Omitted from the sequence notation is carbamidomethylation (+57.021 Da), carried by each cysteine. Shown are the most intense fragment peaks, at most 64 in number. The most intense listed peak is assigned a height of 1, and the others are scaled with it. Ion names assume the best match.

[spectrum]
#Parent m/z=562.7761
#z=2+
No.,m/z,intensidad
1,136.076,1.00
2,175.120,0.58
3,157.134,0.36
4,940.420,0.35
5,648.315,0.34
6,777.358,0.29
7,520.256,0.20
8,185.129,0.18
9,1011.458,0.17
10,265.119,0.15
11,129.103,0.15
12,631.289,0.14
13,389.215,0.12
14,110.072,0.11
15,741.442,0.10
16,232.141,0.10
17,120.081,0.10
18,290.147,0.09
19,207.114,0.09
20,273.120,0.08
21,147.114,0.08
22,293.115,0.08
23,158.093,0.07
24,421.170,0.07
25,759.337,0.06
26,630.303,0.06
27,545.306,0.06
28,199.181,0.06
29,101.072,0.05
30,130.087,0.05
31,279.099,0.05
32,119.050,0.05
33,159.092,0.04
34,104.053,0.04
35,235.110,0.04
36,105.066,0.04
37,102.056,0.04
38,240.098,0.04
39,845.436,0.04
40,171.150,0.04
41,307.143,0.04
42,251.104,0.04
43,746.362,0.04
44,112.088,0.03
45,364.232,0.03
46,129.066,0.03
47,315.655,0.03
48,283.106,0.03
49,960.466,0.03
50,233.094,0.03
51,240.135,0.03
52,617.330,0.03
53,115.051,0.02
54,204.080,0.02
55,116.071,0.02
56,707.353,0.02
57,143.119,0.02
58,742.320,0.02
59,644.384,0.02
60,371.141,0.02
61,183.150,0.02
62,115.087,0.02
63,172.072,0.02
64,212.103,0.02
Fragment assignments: 101.072 = Q immonium; 102.056 = E immonium; 104.053 = M immonium; 112.088 = R-NH3 immonium; 136.076 = Y immonium; 157.134 = a(2); 158.093 = y(1)-NH3; 175.120 = y(1); 185.129 = b(2); 207.114 = internal AY-CO; 235.110 = internal AY; 265.119 = internal YE-CO; 273.120 = y(2)-NH3; 290.147 = y(2); 293.115 = internal YE; 315.655 = y(5)-H2O²⁺; 389.215 = y(3); 421.170 = internal YEQ; 520.256 = y(4); 630.303 = y(5)-H2O; 631.289 = y(5)-NH3; 648.315 = y(5); 777.358 = y(6); 940.420 = y(7); 1011.458 = y(8)
Proposed peptide: LAYEQMVDR
Certainty: high, 99%
Modified residues: none
Elemental formula: C48H77N13O16S
Monoisotopic mass: 1123.5332 Da
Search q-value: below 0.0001
Species: Neurospora crassa

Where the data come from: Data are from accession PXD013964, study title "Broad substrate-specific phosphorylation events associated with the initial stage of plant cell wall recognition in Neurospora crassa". Organism(s): Neurospora crassa. Sample conditions: strain: FGSC 2489; genotype: wild type; medium: Vogel's salts, pre-grown on 2% sucrose; treatment: D-xylose; dose: 2 mM; time: 2 minute. Proteins were subjected to digestion with trypsin. Analysis was carried out on Q Exactive.